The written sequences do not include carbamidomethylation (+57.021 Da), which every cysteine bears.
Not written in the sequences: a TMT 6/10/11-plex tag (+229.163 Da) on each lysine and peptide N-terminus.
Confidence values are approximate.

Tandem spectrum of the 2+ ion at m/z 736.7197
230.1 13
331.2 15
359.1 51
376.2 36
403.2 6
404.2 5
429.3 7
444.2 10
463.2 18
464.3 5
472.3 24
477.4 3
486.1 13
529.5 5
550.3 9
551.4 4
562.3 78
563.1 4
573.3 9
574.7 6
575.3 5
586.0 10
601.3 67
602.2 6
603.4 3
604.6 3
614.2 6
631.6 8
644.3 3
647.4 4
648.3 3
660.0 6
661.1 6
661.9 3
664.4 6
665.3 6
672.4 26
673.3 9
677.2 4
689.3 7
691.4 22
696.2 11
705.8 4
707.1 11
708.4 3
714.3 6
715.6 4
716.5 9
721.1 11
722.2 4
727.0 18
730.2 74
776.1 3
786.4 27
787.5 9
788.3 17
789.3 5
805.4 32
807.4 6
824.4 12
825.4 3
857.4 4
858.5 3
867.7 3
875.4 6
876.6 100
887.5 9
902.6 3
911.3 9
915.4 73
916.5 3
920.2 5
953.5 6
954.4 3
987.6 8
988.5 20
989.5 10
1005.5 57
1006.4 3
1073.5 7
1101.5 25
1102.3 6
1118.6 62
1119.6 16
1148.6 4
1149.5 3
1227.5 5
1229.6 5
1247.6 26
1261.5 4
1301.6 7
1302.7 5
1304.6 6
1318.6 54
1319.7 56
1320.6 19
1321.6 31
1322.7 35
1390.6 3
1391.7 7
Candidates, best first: none found

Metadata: Origin (species): Homo sapiens. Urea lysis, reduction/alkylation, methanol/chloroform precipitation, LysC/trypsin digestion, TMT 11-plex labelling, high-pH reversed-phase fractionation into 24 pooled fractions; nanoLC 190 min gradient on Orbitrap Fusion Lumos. Conditions of this sample: run type: fraction series; strain: Jurkat; material: cells; health: T-cell acute lymphoblastic leukemia cell line; time: 4 hours; tmt channels: vehicle (DMSO) x3, ALV1 1 µM, ALV2 1 µM; fraction: 1. The proteins underwent trypsin digestion. Instrument = Orbitrap Fusion Lumos; fragmentation = CID. Fragments were measured at unit resolution, so match them within 0.5 m/z.